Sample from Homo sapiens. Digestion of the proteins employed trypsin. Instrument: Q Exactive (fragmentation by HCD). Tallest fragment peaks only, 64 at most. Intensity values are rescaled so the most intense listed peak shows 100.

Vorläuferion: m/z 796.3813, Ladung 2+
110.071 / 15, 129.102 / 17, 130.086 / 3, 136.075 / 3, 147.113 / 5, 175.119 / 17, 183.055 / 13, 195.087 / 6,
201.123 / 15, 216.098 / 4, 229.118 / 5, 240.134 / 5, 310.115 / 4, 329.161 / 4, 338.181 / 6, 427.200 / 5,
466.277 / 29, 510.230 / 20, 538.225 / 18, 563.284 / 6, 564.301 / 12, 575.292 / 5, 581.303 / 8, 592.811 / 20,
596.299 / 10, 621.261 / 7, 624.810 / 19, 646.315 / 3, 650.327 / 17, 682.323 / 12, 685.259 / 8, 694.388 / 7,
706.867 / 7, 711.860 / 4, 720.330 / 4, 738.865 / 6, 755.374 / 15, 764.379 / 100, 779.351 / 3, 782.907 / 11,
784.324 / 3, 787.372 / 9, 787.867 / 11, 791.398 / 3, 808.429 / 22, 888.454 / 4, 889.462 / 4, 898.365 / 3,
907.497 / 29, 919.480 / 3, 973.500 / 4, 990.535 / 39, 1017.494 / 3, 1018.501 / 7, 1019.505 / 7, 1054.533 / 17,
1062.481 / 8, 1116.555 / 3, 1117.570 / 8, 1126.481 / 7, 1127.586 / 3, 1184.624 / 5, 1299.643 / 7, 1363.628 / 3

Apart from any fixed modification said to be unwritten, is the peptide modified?
Yep: oxidation on M6.

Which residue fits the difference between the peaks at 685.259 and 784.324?
It works out to 99.065, which fits valine (V) (residue mass 99.068).

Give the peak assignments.
110.071  immonium H
136.075  immonium Y
175.119  y1
195.087  internal GH
201.123  a2
229.118  b2
310.115  internal DGH
338.181  y2
466.277  y3
510.230  a5
538.225  b5
564.301  y9-CH4SO^2+
581.303  y4
592.811  y10-CH4SO^2+
596.299  y9^2+
621.261  b6-CH4SO
624.810  y10^2+
650.327  y11-CH4SO^2+
682.323  y11^2+
685.259  b6
694.388  y5
706.867  y12-CH4SO^2+
720.330  b7-CH4SO
738.865  y12^2+
764.379  prec-CH4SO^2+
784.324  b7
787.372  prec-H2O^2+
787.867  prec-NH3^2+
791.398  y6-NH3
808.429  y6
898.365  b8
907.497  y7
990.535  y8-CH4SO
1054.533  y8
1062.481  b10-CH4SO
1126.481  b10
1127.586  y9-CH4SO
1299.643  y11-CH4SO
1363.628  y11

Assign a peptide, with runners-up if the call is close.
  DIDGHM[Oxidation]VNLDKYR (99%)

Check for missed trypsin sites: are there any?
1, located after K11.

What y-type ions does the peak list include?
y1, y2, y3, y4, y5, y6, y7, y8, y9, y10, y11 and y12.

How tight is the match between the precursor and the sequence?
With a calculated m/z of 796.3803, the error comes to +1.3 ppm.

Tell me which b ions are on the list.
b2, b5, b6, b7, b8 and b10.